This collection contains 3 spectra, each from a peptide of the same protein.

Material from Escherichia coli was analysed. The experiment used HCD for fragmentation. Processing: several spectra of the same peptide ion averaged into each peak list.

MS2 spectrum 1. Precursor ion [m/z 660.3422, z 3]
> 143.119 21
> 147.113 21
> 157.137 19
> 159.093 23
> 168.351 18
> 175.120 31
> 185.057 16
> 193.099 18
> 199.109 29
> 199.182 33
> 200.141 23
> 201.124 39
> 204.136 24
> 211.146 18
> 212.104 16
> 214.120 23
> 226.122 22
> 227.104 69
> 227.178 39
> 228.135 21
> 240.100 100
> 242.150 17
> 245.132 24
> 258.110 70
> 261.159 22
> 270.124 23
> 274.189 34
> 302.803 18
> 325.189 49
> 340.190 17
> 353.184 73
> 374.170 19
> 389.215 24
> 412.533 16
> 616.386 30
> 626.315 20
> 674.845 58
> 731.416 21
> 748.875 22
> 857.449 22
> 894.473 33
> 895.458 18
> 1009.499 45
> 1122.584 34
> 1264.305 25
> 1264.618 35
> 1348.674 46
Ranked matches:
* EQIIFPEIDYDKVDRV [99%]
Peak labels: {"274.189": "y2", "389.215": "y3", "616.386": "y5", "731.416": "y6", "894.473": "y7", "1009.499": "y8", "1122.584": "y9", "626.315": "y10^2+", "1348.674": "y11", "674.845": "y11^2+", "258.110": "b2", "857.449": "b7", "240.100": "b2-H2O", "353.184": "b3-H2O", "199.109": "int. PE-CO", "199.182": "int. II-CO", "227.104": "int. PE", "227.178": "int. II", "242.150": "int. QI", "245.132": "int. FP", "261.159": "int. IF", "340.190": "int. PEI", "374.170": "int. FPE"}

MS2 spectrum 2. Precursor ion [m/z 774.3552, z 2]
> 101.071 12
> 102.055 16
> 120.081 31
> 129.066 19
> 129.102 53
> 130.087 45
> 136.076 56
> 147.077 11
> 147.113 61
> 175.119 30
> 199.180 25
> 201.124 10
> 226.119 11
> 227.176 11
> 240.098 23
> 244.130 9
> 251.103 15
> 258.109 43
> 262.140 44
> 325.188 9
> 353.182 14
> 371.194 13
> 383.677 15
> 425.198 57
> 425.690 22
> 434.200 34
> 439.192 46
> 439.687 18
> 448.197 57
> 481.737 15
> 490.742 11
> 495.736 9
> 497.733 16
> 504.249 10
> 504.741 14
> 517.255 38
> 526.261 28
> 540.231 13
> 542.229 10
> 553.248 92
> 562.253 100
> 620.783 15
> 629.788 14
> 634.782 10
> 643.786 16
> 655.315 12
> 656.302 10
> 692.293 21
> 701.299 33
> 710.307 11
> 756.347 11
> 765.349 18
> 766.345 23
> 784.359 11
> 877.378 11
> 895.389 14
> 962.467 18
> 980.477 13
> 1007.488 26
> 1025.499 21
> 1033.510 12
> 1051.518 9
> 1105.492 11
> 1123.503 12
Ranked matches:
* EQIIFPEIDYDK + a potassium ion in place of a proton (+37.956 Da) (site open) [99%]
Peak labels: {"147.113": "y1", "262.140": "y2", "425.198": "y3", "540.231": "y4", "258.109": "b2", "371.194": "b3", "895.389": "b7", "1123.503": "b9", "129.102": "y1-H2O", "130.087": "y1-NH3", "244.130": "y2-H2O", "240.098": "b2-H2O", "353.182": "b3-H2O", "877.378": "b7-H2O", "1105.492": "b9-H2O", "102.055": "a1", "765.349": "precursor-H2O^2+", "101.071": "immonium Q", "120.081": "immonium F", "136.076": "immonium Y"}

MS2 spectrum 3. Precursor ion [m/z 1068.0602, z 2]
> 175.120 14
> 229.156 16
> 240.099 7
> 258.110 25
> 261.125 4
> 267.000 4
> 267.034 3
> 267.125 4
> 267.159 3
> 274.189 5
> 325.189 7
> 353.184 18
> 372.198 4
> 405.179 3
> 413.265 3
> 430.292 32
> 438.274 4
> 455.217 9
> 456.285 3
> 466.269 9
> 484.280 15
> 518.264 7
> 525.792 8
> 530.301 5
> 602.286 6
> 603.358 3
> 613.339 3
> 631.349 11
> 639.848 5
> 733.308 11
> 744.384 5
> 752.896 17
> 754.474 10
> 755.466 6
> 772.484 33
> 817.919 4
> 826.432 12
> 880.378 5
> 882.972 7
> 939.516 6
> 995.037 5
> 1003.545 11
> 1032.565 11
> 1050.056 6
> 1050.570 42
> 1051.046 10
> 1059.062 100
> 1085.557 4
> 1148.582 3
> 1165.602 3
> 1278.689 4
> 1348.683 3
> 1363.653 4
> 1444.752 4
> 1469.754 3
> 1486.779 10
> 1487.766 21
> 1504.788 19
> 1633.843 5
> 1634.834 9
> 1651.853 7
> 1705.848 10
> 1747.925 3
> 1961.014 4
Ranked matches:
* EQIIFPEIDYDKVDRVR [99%]
Peak labels: {"175.120": "y1", "274.189": "y2", "430.292": "y3", "772.484": "y6", "1050.570": "y8", "525.792": "y8^2+", "1165.602": "y9", "1278.689": "y10", "639.848": "y10^2+", "1504.788": "y12", "752.896": "y12^2+", "1651.853": "y13", "826.432": "y13^2+", "882.972": "y14^2+", "939.516": "y15^2+", "1003.545": "y16^2+", "258.110": "b2", "484.280": "b4", "631.349": "b5", "1085.557": "b9", "1363.653": "b11", "1705.848": "b14", "1961.014": "b16", "413.265": "y3-NH3", "754.474": "y6-H2O", "1032.565": "y8-H2O", "1148.582": "y9-NH3", "1486.779": "y12-H2O", "1487.766": "y12-NH3", "744.384": "y12-NH3^2+", "1633.843": "y13-H2O", "1634.834": "y13-NH3", "817.919": "y13-NH3^2+", "1747.925": "y14-NH3", "995.037": "y16-NH3^2+", "240.099": "b2-H2O", "353.184": "b3-H2O", "466.269": "b4-H2O", "613.339": "b5-H2O", "456.285": "a4", "603.358": "a5", "1059.062": "precursor-H2O^2+", "455.217": "int. PEID", "733.308": "int. PEIDYD", "755.466": "y6-H2O isotope"}

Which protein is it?
Large ribosomal subunit protein uL5 (rplE, P62399).

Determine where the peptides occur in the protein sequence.
EQIIFPEIDYDK (134-145), EQIIFPEIDYDKVDRV (134-149), EQIIFPEIDYDKVDRVR (134-150).

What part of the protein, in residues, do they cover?
9% of the sequence (17 out of 179 residues).